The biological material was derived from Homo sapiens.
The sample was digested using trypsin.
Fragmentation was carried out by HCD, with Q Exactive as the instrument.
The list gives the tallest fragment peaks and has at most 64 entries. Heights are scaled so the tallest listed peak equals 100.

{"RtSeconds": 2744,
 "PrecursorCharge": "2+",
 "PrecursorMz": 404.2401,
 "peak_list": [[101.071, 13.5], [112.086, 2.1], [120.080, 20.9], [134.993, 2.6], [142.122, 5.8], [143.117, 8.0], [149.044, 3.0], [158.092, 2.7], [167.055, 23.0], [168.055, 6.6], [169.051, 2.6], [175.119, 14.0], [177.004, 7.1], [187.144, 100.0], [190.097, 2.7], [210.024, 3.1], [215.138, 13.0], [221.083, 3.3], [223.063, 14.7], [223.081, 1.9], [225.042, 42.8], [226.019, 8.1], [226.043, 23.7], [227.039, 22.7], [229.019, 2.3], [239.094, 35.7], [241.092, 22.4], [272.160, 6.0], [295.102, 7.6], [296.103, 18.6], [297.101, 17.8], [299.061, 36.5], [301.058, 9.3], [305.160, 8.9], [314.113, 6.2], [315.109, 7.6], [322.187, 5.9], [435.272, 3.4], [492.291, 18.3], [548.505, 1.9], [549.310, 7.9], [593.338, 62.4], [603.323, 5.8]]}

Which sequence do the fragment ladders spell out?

Since the precursor at m/z 404.2401 has charge 2+, its neutral mass is 806.466 Da.

y ladder (C-terminus first), start = water + proton (19.018):
y1 175.119: +156.101 = R
y2 322.187: +147.068 = F
y3 435.272: +113.085 = L/I
y4 492.291: +57.019 = G
y5 593.338: +101.047 = T
Gap from the last y ion to MH+: 214.13 = perhaps L/I + T (order unknown)

These singly charged ions give only part of the sequence: [gap 214.13]TGLFR. Each L may be isoleucine.

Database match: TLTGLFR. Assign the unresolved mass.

214.13: TL, 214.132 by calculation
Total: 806.465 Da calculated, 806.466 Da from the precursor.

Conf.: confident
Marked peaks: {"imm R-NH3": 112.086, "imm F": 120.080, "y(1)-NH3": 158.092, "y(1)": 175.119, "a(2)": 187.144, "b(2)": 215.138, "internal-LTG": 272.160, "y(2)-NH3": 305.160, "y(2)": 322.187, "y(3)": 435.272, "y(4)": 492.291, "y(5)": 593.338}